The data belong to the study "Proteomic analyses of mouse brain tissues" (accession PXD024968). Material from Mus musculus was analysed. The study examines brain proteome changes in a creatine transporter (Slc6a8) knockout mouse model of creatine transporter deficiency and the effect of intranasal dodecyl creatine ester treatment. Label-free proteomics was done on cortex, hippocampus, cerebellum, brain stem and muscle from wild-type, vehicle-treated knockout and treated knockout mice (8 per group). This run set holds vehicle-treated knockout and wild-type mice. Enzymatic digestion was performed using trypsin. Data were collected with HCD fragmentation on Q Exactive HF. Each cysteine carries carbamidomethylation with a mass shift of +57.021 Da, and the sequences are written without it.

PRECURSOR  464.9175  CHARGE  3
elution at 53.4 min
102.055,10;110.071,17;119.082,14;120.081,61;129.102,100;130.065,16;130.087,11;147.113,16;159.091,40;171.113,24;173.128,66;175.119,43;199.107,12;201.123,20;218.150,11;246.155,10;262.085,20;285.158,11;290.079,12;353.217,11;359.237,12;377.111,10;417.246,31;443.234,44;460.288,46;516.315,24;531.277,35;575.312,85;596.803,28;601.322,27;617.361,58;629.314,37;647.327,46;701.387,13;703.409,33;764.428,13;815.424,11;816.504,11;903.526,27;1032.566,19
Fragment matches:
m/z 175.12: y1
m/z 417.25: y3
m/z 516.32: y4
m/z 617.36: y5
m/z 764.43: y6
m/z 443.23: b4
m/z 629.31: b5
m/z 531.28: y8-NH3²⁺
m/z 601.32: a5
m/z 102.06: immonium E
m/z 120.08: immonium F
m/z 159.09: immonium W
Sequences that fit:
- RTGQWFTVLER (99%)
Monoisotopic mass: 1391.7310 Da
Intensity explained: 37%
Bonds covered: 6 of 10
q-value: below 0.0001
Organism: Mus musculus
Order not fixed by the main ion series: R1-Q4, L9-E10